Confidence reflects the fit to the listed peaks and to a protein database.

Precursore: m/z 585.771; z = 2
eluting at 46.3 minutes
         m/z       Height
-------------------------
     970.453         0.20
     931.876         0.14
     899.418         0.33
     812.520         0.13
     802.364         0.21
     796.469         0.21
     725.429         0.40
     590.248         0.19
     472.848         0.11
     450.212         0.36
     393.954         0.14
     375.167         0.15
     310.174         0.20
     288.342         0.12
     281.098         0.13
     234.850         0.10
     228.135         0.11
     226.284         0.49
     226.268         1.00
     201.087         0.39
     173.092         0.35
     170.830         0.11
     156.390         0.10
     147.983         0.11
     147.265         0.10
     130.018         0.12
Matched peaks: 173.092 a2, 201.087 b2, 310.174 y2, 450.212 y7(2+), 590.248 int(PTM[+31.9898]LD), 802.364 y6, 899.418 y7, 970.453 y8
Possible peptides:
1) AEAPTM[+31.9898]LDYK: 0.40
Neutral mass: 1169.527 Da

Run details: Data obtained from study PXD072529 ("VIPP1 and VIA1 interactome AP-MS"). The study covers Synechocystis sp. PCC 6803 and Chlamydomonas reinhardtii. Sample details: extract: co-immunoprecipitation eluate, in-gel trypsin digest. The digestion used trypsin. Which fragmentation method? HCD.